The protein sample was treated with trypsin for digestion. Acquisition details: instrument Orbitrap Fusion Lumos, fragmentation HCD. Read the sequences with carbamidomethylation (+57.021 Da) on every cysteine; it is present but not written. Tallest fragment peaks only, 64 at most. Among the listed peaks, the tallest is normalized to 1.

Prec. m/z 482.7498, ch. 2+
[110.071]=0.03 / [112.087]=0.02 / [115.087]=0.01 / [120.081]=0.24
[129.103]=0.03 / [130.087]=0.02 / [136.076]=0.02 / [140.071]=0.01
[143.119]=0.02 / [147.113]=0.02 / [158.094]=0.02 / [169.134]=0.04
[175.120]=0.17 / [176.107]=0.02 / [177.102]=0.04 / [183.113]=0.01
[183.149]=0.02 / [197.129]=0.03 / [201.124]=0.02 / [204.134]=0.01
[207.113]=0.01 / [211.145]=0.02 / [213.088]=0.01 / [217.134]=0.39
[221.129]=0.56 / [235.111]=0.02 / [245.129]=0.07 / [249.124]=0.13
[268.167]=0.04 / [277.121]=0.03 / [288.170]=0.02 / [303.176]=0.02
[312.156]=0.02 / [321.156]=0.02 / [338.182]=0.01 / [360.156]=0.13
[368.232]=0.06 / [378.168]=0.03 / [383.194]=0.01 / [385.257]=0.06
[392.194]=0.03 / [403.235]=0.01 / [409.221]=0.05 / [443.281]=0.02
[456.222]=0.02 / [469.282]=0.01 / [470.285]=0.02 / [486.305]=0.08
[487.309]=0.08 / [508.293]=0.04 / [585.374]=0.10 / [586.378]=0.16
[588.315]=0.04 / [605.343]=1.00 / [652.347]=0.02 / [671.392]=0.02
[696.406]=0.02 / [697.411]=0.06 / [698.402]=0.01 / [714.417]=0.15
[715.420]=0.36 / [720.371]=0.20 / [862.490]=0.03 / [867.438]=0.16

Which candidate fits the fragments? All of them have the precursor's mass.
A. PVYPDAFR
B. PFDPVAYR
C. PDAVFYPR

B, namely PFDPVAYR.

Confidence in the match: confident, 99%
Matched peaks: 175.120: y1 | 338.182: y2 | 409.221: y3 | 508.293: y4 | 605.343: y5 | 303.176: y5++ | 720.371: y6 | 867.438: y7 | 245.129: b2 | 360.156: b3 | 158.094: y1-NH3 | 321.156: y2-NH3 | 392.194: y3-NH3 | 588.315: y5-NH3 | 217.134: a2 | 169.134: internal-PV-CO | 197.129: internal-PV | 207.113: internal-AY-CO | 213.088: internal-DP | 235.111: internal-AY | 268.167: internal-PVA | 312.156: internal-DPV | 383.194: internal-DPVA | 112.087: R-NH3 immonium | 120.081: F immonium | 136.076: Y immonium